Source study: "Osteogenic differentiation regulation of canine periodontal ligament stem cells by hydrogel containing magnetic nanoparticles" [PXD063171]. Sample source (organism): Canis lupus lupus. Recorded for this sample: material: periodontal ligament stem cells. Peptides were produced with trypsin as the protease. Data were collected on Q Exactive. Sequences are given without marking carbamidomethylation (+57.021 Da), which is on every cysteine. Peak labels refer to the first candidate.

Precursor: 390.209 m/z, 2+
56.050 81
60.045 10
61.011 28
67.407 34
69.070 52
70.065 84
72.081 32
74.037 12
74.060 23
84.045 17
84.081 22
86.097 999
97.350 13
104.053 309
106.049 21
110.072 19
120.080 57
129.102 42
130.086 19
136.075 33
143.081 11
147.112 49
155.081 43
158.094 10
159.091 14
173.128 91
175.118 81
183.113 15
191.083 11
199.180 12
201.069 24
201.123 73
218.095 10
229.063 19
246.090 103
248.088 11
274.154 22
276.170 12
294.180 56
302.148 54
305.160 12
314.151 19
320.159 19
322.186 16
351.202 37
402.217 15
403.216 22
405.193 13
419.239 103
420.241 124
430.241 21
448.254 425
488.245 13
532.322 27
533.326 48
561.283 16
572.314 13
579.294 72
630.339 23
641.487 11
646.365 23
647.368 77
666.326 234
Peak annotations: 86.097 (Imm-L/I); 448.254 (y4); 104.053 (Imm-M); 666.326 (y6); 173.128 (a2); 70.065 (Imm-P); 201.123 (b2); 579.294 (y5); 120.080 (Imm-F); 294.180 (y2); 302.148 (internal PGF); 147.112 (y1); 155.081 (internal PG); 129.102 (y1-H2O); 351.202 (y3); 84.081 (Imm-K-NH3); 430.241 (y4-H2O); 130.086 (y1-NH3); 314.151 (b3-H2O); 183.113 (b2-H2O); 276.170 (y2-H2O); 60.045 (Imm-S)
Best hit: LSMPGFK (prob. 50%) / ISMPGFK (prob. 50%)
The I/L forms fit the peaks equally well.
Neutral mass: 778.403 Da